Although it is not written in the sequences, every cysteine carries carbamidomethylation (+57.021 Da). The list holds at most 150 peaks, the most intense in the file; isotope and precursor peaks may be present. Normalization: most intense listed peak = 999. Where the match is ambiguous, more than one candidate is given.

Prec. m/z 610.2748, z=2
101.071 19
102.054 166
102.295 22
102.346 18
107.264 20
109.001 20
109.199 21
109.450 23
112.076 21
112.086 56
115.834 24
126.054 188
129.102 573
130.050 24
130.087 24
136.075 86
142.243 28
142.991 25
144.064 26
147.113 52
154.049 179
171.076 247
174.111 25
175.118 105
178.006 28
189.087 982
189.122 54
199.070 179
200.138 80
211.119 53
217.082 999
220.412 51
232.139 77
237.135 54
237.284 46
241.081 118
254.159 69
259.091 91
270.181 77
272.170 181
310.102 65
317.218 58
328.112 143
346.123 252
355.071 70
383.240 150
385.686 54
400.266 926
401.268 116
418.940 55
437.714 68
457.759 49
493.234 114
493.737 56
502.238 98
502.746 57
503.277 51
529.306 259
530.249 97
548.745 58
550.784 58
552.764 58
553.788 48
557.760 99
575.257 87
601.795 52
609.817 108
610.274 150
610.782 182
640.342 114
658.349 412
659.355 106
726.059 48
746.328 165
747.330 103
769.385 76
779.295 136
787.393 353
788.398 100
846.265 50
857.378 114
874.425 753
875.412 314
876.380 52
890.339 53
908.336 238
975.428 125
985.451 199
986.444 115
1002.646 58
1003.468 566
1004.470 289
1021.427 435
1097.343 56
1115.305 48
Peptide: SEESEEEPRK
Match confidence: very strong, 99%
Other candidates: none found
PTMs: none
Calculated mass: 1218.5364 Da
Matched intensity: 63%
Residues whose order the peaks leave open: S1-E2, P8-R9
Labelled peaks: 102.054 -> Imm-E, 112.086 -> Imm-R-NH3, 129.102 -> y1-H2O, 130.087 -> y1-NH3, 147.113 -> y1, 189.087 -> a2, 199.070 -> b2-H2O, 217.082 -> b2, 241.081 -> internal-EE-H2O, 254.159 -> internal-PR, 259.091 -> internal-EE, 328.112 -> b3-H2O, 346.123 -> b3, 383.240 -> y3-NH3, 385.686 -> y6-NH3^2, 400.266 -> y3, 401.268 -> y3 isotope, 437.714 -> y7^2, 493.234 -> y8-H2O^2, 493.737 -> y8-H2O^2 isotope, 502.238 -> y8^2, 529.306 -> y4, 557.760 -> y9-H2O^2, 610.274 -> prec^2, 640.342 -> y5-H2O, 658.349 -> y5, 659.355 -> y5 isotope, 769.385 -> y6-H2O, 787.393 -> y6, 788.398 -> y6 isotope, 874.425 -> y7, 985.451 -> y8-H2O, 1003.468 -> y8, 1004.470 -> y8 isotope

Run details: The sample: run type: standard. Fragment ions were generated by HCD. Sample: chemically synthesised peptides.